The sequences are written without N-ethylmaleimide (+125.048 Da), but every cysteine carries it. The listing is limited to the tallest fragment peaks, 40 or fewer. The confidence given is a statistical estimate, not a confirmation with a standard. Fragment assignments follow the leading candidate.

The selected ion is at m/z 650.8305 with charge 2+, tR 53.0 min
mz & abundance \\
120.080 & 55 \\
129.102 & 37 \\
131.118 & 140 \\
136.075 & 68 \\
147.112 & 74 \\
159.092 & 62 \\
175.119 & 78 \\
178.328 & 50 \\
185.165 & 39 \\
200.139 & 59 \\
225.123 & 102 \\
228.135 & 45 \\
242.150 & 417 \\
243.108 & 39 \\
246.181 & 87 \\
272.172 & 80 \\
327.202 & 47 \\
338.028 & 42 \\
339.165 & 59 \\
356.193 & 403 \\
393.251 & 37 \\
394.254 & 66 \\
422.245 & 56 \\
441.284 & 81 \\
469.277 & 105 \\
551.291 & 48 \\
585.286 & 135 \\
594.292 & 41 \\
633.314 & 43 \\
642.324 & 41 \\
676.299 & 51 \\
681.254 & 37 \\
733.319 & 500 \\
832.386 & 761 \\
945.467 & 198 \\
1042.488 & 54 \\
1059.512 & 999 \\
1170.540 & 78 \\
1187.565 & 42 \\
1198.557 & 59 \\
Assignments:
147.112,y1
246.181,y2
676.299,y5
733.319,y6
832.386,y7
945.467,y8
1059.512,y9
1187.565,y10
594.292,y10(2+)
242.150,b2
356.193,b3
469.277,b4
129.102,y1-H2O
1042.488,y9-NH3
1170.540,y10-NH3
585.286,y10-H2O(2+)
225.123,b2-NH3
339.165,b3-NH3
441.284,a4
642.324,p-NH3(2+)
200.139,internal NI-CO
228.135,internal NI
243.108,internal QN
327.202,internal NIV
Best hit: IQNIVGSCDVK - firm
Formula: C55H93N15O19S | Calculated monoisotopic mass: 1299.6493 Da | Precursor mass error: -2.2 ppm | Share of listed intensity explained: 82% | Cleavages seen: 8 of 10

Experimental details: The study's record names Yarrowia lipolytica and Rhodotorula toruloides. The digestion used trypsin. Peptide fragmentation: HCD.